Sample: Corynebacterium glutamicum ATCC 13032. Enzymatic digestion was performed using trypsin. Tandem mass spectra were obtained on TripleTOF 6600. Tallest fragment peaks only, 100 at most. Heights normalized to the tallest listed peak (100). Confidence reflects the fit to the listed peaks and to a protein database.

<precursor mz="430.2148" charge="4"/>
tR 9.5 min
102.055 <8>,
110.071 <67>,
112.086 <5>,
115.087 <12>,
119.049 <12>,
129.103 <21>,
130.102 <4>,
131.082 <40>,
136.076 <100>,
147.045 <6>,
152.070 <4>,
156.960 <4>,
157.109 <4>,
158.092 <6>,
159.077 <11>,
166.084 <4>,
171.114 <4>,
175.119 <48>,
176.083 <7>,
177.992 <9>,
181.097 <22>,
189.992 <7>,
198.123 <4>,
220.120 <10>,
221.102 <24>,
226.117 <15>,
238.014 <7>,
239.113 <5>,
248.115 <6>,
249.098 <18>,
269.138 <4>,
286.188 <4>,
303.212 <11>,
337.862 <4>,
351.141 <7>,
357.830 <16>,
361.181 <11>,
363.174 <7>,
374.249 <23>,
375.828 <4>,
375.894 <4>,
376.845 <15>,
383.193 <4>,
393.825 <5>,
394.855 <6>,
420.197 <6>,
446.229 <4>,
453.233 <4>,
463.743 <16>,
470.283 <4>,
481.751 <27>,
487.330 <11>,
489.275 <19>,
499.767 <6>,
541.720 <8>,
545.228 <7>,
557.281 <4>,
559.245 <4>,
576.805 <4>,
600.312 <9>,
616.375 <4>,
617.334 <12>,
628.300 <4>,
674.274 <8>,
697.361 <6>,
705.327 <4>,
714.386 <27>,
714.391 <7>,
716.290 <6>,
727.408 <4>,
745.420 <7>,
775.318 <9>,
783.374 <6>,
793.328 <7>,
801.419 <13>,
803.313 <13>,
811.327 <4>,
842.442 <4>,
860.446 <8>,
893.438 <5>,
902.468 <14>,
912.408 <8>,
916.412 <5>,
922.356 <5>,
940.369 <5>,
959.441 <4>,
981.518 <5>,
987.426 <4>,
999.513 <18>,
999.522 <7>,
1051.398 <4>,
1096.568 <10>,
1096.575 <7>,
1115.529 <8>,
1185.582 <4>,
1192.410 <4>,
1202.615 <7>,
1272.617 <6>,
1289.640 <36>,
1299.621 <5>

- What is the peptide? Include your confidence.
  YQHSGERDEELAKR
Probability: 90%

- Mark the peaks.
  175.119 = y(1); 303.212 = y(2); 374.249 = y(3); 487.330 = y(4); 616.375 = y(5); 745.420 = y(6); 860.446 = y(7); 1202.615 = y(10); 1289.640 = y(11); 157.109 = y(1)-18; 158.092 = y(1)-17; 286.188 = y(2)-17; 727.408 = y(6)-18; 842.442 = y(7)-18; 999.522 = y(8)-17; 499.767 = y(8)-18^2; 1185.582 = y(10)-17; 1272.617 = y(11)-17; 102.055 = immonium E; 110.071 = immonium H; 112.086 = immonium R-17; 136.076 = immonium Y

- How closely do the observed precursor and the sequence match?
  The theoretical m/z is 430.2118, which gives an error of +7.1 ppm.

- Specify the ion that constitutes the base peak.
  mz=136.076; ion=immonium Y; description=the immonium ion of tyrosine

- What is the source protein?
  Integrase (Cgl1881, Q8NPD2), residues 367 to 380.

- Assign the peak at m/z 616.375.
  At m/z 616.375: y(5), corresponding to the last 5 residues (ELAKR), charge 1+.